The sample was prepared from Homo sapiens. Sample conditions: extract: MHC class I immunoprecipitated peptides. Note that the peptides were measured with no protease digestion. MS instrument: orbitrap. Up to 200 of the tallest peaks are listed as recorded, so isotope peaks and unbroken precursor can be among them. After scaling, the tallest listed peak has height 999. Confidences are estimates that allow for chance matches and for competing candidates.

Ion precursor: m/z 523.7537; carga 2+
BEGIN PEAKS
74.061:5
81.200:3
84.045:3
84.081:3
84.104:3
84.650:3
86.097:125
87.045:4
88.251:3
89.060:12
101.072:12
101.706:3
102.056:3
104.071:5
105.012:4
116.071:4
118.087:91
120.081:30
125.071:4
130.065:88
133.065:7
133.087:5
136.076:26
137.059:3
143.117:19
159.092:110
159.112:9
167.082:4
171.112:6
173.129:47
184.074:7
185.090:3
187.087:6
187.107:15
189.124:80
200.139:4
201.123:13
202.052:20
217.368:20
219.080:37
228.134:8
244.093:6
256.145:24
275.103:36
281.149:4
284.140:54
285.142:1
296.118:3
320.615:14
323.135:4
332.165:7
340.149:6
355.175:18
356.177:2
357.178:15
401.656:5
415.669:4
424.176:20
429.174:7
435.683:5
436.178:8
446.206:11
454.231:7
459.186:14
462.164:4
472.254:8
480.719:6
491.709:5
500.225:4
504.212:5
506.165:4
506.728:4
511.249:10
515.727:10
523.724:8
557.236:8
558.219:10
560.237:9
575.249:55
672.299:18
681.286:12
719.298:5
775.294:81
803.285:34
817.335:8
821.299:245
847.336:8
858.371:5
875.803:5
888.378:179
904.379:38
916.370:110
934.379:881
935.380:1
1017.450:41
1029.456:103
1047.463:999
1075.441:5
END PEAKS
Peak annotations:
ion	m/z
y1	118.087
y2	189.124
y4	472.254
b2	219.080
b3	332.165
b4	446.206
b5	575.249
b6	672.299
b7	858.371
y2-18	171.112
b4-17	429.174
b5-64	511.249
b5-18	557.236
b5-17	558.219
immonium E-18	84.045
immonium L/I	86.097
immonium E	102.056
immonium W	159.092
Leading candidate: AM[+15.9949]LNEPWAV
Confidence in the match: 0.90
Modified residues: oxidation on M2
Error: +2.5 ppm
Matched intensity: 15%
From protein: E3 ubiquitin-protein ligase RNF31 (RNF31, Q96EP0)
Protein positions: 310-318
Protein's organism: Homo sapiens
Measured neutral mass: 1045.493 Da
Residues whose order the peaks leave open: A1-M2